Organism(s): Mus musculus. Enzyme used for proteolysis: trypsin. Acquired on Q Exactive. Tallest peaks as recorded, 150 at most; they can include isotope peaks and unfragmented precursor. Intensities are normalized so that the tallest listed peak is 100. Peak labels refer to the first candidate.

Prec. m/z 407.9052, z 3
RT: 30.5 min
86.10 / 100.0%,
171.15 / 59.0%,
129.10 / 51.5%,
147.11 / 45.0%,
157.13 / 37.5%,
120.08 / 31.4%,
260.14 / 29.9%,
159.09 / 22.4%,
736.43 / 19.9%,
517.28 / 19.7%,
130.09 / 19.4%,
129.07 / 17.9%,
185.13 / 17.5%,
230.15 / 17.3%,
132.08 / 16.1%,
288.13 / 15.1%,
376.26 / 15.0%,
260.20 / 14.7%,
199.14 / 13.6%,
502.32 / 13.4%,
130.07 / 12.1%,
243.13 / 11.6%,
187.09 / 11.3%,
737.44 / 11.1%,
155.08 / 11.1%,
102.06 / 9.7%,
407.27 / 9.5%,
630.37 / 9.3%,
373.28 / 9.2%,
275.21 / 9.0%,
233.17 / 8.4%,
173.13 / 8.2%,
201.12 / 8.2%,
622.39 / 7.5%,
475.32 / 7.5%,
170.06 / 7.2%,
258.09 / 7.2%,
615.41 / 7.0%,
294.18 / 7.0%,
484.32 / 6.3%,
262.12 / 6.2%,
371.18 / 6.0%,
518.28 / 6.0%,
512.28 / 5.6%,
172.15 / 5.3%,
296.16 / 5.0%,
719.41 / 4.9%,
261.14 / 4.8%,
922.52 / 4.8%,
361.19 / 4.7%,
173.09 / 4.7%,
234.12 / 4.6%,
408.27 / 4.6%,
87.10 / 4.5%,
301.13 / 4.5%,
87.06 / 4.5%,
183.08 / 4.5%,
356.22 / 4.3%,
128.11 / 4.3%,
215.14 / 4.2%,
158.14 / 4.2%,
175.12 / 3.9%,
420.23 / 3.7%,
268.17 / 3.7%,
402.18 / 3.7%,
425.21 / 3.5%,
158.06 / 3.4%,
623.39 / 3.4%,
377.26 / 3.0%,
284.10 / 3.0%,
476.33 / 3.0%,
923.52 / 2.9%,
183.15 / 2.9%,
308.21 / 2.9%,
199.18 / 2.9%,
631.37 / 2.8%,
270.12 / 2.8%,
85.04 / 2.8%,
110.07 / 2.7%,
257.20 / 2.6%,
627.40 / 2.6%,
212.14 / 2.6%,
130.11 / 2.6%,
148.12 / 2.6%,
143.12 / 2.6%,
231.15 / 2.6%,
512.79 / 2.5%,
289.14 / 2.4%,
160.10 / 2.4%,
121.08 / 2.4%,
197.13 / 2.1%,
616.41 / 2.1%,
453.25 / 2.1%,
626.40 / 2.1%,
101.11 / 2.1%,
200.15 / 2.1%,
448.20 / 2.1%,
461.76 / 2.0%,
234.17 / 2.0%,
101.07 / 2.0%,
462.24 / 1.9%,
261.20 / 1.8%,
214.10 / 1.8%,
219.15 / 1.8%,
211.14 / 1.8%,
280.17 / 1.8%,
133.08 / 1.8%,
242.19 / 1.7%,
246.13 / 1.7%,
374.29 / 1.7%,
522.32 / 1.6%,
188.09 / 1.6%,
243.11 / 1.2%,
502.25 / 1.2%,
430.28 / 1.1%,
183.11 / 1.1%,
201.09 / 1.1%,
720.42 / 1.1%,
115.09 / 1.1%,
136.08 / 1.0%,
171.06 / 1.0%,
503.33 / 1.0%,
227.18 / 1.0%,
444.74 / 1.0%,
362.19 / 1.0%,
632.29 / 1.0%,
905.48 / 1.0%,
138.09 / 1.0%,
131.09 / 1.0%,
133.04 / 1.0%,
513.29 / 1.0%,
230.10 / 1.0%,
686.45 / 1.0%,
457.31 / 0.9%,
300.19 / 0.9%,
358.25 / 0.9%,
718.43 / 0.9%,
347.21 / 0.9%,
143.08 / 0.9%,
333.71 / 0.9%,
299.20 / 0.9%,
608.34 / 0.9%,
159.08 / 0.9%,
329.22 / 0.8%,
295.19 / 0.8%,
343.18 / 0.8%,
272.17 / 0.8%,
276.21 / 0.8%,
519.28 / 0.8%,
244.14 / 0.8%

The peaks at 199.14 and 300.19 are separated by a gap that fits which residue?
Gap 101.05: threonine (T), residue mass 101.05.

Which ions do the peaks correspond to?
y1 +K at 147.11; y2 +K at 275.21; y3 +T at 376.26; y4 +V at 475.32; y5 +F at 622.39; y6 +N at 736.43; y7 +W at 922.52; y7++ at 461.76; y8++ +T at 512.28; b2 +VV at 199.14; b3 +T at 300.19; y1-H2O at 129.10; y1-NH3 at 130.09; y2-H2O at 257.20; y3-H2O at 358.25; y4-H2O at 457.31; y6-H2O at 718.43; y6-NH3 at 719.41; y7-NH3 at 905.48; y7-NH3++ at 453.25; a2 at 171.15; int VTK at 329.22; int NFV at 361.19; int TWN at 402.18; int WNF at 448.20; int NFVT at 462.24; immonium N at 87.06; immonium K at 101.11; immonium F at 120.08; immonium W at 159.09; immonium F isotope at 121.08; y1-H2O isotope at 130.11; y1-NH3 isotope at 131.09; y1 isotope at 148.12; immonium W isotope at 160.10; a2 isotope at 172.15; b2 isotope at 200.15; y2 isotope at 276.21; int NFV isotope at 362.19; y3 isotope at 377.26; y4 isotope at 476.33; y8++ isotope at 512.79; y8++ 2nd isotope at 513.29; y5 isotope at 623.39; y6 isotope at 737.44; y7 isotope at 923.52

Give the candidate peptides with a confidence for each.
VVTWNFVTKK (99%)

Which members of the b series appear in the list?
b2 and b3.

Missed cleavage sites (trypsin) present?
Missed sites: 1, after K9.

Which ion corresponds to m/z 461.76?
The signal at m/z 461.76 is annotated y7++: the last 7 residues (WNFVTKK), charge 2+.